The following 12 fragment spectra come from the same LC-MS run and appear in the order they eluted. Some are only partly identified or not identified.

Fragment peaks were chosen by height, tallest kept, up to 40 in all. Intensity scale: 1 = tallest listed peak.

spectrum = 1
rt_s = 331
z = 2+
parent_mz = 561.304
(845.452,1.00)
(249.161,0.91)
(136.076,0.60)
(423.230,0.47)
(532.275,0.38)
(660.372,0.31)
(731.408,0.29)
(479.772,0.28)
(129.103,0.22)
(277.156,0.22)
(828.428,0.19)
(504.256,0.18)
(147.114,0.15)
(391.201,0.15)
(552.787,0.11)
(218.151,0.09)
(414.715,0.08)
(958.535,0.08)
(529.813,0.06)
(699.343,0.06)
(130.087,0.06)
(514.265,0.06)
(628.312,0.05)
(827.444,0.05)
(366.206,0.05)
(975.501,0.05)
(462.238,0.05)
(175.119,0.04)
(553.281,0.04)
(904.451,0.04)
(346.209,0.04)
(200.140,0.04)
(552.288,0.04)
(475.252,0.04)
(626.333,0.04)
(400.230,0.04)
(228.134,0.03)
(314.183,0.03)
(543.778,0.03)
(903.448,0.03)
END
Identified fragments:
  147.114 y1 +K
  218.151 y2 +A
  346.209 y3 +Q
  475.252 y4 +E
  532.275 y5 +G
  660.372 y6 +K
  731.408 y7 +A
  366.206 y7 2+
  845.452 y8 +N
  423.230 y8 2+
  958.535 y9 +I
  479.772 y9 2+
  277.156 b2 +YI
  391.201 b3 +N
  462.238 b4 +A
  904.451 b8
  975.501 b9 +A
  129.103 y1-H2O
  130.087 y1-NH3
  200.140 y2-H2O
  514.265 y5-H2O
  827.444 y8-H2O
  828.428 y8-NH3
  414.715 y8-NH3 2+
  249.161 a2
  552.787 parent-NH3 2+
  228.134 internal-IN
  314.183 internal-NAK
  136.076 immonium Y
Match: YINAKGEQAK, probability 99%

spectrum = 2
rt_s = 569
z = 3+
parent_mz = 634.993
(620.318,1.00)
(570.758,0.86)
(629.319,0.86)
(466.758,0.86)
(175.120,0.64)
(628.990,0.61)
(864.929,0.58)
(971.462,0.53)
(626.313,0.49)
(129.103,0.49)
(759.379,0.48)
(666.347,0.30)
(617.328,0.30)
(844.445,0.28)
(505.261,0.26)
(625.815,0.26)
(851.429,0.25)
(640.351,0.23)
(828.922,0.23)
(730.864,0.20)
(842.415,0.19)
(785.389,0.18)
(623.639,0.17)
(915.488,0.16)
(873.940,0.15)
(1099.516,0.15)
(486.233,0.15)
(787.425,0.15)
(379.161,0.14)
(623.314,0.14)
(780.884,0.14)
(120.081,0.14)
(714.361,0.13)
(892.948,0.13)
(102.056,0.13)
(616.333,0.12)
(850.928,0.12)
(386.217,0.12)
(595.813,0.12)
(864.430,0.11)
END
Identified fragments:
  175.120 y1 +R
  466.758 y9 2+
  666.347 y14 2+
  730.864 y15 2+ +E
  759.379 y16 2+ +G
  386.217 b4
  714.361 b8
  785.389 b9 +A
  842.415 b10 +G
  971.462 b11 +E
  486.233 b11 2+
  1099.516 b13 +AG
  780.884 b17 2+
  864.929 b19 2+ +PA
  640.351 y6-NH3
  787.425 y7-NH3
  844.445 y8-NH3
  915.488 y9-NH3
  828.922 y17-NH3 2+
  864.430 y18-NH3 2+
  892.948 y19-NH3 2+
  628.990 parent-H2O 3+
  629.319 parent-NH3 3+
  102.056 immonium E
  120.081 immonium F
Match: TGARGEAAAGEAGFGRTPAR, probability 99%

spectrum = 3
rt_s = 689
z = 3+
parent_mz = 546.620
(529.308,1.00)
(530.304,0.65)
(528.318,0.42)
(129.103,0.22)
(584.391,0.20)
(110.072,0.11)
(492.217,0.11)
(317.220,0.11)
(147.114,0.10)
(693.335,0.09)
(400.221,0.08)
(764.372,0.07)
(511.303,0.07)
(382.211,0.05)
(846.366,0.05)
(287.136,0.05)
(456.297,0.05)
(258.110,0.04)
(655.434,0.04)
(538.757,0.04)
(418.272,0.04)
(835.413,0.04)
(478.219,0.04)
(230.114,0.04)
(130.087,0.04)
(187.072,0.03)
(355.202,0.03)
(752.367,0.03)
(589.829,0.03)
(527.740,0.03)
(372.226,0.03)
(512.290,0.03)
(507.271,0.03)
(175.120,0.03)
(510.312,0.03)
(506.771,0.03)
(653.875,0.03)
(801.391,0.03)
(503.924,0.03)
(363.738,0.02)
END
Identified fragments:
  147.114 y1 +K
  584.391 y5
  655.434 y6 +A
  589.829 y10 2+
  653.875 y11 2+ +K
  846.366 b7
  492.217 b8 2+ +H
  527.740 b9 2+ +A
  129.103 y1-H2O
  130.087 y1-NH3
  110.072 immonium H
Match: DSEKAWEHAPAIRK, probability 90%
Probable second peptide in the scan: GEAAAGEAGFGR, charge 2, m/z 546.76; its peaks: y1 175.120, b2 187.072, b3 258.110, y5 507.271, y7 693.335, y8 764.372, y9 835.413

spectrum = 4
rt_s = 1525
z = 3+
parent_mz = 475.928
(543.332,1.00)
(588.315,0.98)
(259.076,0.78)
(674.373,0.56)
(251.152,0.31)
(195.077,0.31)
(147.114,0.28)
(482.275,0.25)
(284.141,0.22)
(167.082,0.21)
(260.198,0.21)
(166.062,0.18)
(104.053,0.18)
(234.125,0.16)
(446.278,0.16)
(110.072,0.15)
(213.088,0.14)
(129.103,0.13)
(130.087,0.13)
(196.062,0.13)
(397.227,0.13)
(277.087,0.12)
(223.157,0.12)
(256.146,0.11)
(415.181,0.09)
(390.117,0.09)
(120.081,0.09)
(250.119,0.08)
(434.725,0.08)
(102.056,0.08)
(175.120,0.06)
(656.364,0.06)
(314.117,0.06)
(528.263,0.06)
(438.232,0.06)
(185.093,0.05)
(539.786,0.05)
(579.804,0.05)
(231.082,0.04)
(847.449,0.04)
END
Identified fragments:
  175.120 y1 +R
  482.275 y8 2+
  539.786 y9 2+ +D
  588.315 y10 2+ +P
  438.232 y11 3+ +H
  251.152 b2 +LH
  847.449 y7-NH3
  579.804 y10-NH3 2+
  223.157 a2
  102.056 immonium E
  110.072 immonium H
  120.081 immonium F
Match: LHPDVSAEFRVR, probability 90%

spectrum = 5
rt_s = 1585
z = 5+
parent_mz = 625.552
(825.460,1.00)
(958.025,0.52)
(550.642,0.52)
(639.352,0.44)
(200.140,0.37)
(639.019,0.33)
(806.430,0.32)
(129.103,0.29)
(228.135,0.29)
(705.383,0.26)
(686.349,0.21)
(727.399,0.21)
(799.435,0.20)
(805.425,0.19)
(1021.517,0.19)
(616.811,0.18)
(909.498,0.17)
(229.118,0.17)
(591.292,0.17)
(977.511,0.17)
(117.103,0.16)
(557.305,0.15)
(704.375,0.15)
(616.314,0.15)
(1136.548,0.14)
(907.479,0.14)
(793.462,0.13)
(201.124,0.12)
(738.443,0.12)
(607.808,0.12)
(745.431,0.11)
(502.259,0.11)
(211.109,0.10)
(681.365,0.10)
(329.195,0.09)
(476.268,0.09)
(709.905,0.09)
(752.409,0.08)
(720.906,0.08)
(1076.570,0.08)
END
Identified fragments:
  738.443 y6
  909.498 y15 2+
  958.025 y16 2+ +P
  639.019 y16 3+
  228.135 b2 +VQ
  129.103 y1-H2O
  211.109 b2-NH3
  200.140 a2
  639.352 y16 3+ M+1
Match: VQQDIIDGKIVPPYNKATYNKYLTTLK, probability 60%; anything else, probability 40%
Probable second peptide in the scan: LDNTTLDMLGR, charge 2, m/z 624.82; its peaks: b2 229.118, y4 476.268, y5 591.292, y6 704.375, y7 805.425

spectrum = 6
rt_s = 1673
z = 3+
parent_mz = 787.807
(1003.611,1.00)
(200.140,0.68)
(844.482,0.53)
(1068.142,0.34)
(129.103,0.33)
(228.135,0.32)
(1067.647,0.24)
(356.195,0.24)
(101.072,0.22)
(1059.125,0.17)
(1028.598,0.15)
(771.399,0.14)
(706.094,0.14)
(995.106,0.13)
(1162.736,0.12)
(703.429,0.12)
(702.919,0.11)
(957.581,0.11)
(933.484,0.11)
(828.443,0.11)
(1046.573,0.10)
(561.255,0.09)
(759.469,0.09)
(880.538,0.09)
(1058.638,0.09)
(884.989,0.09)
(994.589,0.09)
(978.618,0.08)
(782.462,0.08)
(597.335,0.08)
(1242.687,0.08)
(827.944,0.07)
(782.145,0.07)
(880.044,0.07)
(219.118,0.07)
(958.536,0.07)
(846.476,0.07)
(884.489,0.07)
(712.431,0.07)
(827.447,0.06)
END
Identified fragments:
  844.482 y7
  957.581 y8 +L
  1028.598 y9 +A
  1003.611 y18 2+
  1067.647 y19 2+ +Q
  228.135 b2 +NI
  356.195 b3 +Q
  702.919 b13 2+
  759.469 b14 2+ +L
  129.103 y1-H2O
  827.447 y7-NH3
  994.589 y18-H2O 2+
  995.106 y18-NH3 2+
  1058.638 y19-H2O 2+
  1059.125 y19-NH3 2+
  200.140 a2
  101.072 immonium Q
  1068.142 y19 2+ M+1
Match: NIQPLGDRVVIKALPLEEKTK, probability 90%

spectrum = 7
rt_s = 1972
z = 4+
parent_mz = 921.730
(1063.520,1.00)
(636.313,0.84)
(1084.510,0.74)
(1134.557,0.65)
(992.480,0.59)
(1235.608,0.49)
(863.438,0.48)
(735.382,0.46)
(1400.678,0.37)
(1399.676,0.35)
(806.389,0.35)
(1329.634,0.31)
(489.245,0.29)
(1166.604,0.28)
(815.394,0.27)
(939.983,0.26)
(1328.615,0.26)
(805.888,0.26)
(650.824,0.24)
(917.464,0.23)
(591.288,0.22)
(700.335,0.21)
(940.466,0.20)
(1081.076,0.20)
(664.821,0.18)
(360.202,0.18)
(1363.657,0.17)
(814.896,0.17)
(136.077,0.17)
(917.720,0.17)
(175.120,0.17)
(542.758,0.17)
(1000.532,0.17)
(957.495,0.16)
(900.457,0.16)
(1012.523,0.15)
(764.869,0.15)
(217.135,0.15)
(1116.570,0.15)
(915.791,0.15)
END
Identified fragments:
  175.120 y1 +R
  1012.523 y18 2+
  957.495 y27 3+
  1116.570 b21 2+
  917.464 parent-NH3 4+
  917.720 parent-NH3 4+ M+1
Match: LAEADWKATGNPVVAHEVTNKGEQDFSSLVTTLR, probability 60%; anything else, probability 40%
Probable second peptide in the scan: LYALHEQNDPFAQTAAEQVFENAR, charge 3, m/z 921.45; its peaks: y3 360.202, y4 489.245, y5 636.313, y6 735.382, y7 863.438, y8 992.480, y9 1063.520, b9 1084.510, y10 1134.557, y11 1235.608, y12 1363.657

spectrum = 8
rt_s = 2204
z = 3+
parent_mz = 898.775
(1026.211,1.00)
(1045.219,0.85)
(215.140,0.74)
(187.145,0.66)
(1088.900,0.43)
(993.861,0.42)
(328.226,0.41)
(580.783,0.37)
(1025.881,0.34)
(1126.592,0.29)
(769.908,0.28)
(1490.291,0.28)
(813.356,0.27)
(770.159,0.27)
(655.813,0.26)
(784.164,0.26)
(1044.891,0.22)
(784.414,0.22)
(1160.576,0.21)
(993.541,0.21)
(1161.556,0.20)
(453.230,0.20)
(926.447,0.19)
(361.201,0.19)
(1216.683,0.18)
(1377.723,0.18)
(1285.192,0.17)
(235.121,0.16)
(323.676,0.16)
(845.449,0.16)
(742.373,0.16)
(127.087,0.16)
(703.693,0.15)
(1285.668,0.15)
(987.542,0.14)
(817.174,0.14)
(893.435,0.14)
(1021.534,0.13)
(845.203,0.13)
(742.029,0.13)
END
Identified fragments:
  361.201 y2 +WR
  323.676 y4 2+ +RE
  655.813 y10 2+
  1161.556 y19-NH3 2+
Match: GANLDDLGLRFPDLSEGYDREWR, probability 60%; anything else, probability 40%

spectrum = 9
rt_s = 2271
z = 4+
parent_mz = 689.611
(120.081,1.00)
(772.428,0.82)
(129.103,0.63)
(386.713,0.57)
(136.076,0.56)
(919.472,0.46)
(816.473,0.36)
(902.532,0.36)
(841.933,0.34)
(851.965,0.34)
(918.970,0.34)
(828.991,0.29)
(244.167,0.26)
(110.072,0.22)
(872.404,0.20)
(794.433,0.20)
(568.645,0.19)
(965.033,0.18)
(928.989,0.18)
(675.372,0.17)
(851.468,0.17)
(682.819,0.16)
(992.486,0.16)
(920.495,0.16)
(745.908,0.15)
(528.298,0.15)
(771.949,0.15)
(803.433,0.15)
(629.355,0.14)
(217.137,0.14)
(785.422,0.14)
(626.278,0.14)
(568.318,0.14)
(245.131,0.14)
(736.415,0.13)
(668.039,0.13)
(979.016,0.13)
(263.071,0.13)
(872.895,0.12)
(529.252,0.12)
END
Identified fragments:
  244.167 y2 +PK
  528.298 y4 +FH
  675.372 y5 +F
  772.428 y6 +P
  386.713 y6 2+
  919.472 y7 +F
  841.933 b15 2+
  918.970 b17 2+ +PG
  992.486 b18 2+ +F
  129.103 y1-H2O
  217.137 internal-FP-CO
  245.131 internal-FP
  110.072 immonium H
  120.081 immonium F
Match: KLGQELDLFSLHDEGPGFPFFHPK, probability 90%

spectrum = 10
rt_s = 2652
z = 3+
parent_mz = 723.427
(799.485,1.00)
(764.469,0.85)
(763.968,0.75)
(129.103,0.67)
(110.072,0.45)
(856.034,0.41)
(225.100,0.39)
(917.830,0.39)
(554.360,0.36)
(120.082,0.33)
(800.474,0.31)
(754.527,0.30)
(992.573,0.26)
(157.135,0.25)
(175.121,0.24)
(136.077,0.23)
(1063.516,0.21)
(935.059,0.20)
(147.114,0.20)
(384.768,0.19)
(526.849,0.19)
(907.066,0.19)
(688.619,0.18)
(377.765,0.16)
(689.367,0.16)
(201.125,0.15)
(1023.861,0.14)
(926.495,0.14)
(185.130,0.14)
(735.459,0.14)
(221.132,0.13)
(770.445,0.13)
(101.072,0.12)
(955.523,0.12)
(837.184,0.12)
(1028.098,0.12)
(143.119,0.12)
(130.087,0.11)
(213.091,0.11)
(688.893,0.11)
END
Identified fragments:
  175.121 y1 +R
  735.459 y13 2+
  763.968 y14 2+ +G
  799.485 y15 2+ +A
  856.034 y16 2+ +I
  935.059 y18 2+ +GT
  992.573 y19 2+ +D
  1028.098 y20 2+ +A
  185.130 b2 +LA
  157.135 a2
  101.072 immonium Q
  120.082 immonium F
  764.469 y14 2+ M+1
Match: LADGTIAGSAFPLLQGLRVLR, probability 90%

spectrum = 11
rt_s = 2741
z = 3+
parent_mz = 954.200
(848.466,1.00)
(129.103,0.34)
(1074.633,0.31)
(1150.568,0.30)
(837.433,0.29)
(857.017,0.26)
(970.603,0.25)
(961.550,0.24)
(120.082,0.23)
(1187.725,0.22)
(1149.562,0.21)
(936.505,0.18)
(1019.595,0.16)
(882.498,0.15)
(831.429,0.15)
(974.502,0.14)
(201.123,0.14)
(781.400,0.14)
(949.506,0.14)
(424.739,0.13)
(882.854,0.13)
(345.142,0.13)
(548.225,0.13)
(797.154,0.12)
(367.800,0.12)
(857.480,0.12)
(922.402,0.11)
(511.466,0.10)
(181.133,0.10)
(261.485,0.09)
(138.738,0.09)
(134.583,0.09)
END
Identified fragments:
  848.466 y7
  424.739 y7 2+
  961.550 y8 +L
  1074.633 y9 +L
  1187.725 y10 +L
  345.142 b4
  922.402 b9
  1149.562 b11 +KV
  837.433 b16 2+
  831.429 y7-NH3
  201.123 internal-VT
  120.082 immonium F
Match: TDGAMAEFVKVPVTNLLLLPDKVSFR, probability 90%

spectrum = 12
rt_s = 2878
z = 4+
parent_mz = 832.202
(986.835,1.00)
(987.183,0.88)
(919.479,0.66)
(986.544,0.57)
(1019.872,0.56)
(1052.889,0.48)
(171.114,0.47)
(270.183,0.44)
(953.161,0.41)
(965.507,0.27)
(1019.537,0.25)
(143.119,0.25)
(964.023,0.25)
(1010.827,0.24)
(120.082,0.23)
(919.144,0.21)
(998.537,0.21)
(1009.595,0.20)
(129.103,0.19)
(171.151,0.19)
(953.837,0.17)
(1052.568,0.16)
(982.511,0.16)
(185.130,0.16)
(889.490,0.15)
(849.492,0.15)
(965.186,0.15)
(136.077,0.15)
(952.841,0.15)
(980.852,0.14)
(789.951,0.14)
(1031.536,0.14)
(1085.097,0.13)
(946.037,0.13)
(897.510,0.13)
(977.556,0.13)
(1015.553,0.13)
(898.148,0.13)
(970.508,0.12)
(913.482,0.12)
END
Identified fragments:
  919.144 y25 3+
  952.841 y26 3+ +T
  1019.537 y28 3+ +VT
  1052.568 y29 3+ +V
  171.114 b2 +AV
  270.183 b3 +V
  980.852 b28 3+
  143.119 a2
  919.479 y25 3+ M+1
  1019.872 y28 3+ M+1
Match: AVVVTTPEM[Oxidation]SAVRDADRIIGLLEASELSNPR, probability 60%; anything else, probability 40%

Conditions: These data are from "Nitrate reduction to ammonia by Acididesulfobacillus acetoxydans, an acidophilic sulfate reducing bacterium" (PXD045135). The origin of the sample is Acididesulfobacillus acetoxydans. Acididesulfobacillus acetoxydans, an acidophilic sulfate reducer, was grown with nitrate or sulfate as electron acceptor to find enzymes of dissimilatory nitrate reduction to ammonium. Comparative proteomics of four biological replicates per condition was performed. Sample conditions: strain: DSM 29876; material: cells; medium: anoxic basal medium with glycerol and yeast extract; time: mid-exponential phase; treatment: sulfate as electron acceptor (20 mM sulfate). Proteolysis: trypsin. Instrument = Orbitrap Exploris 480; fragmentation = HCD.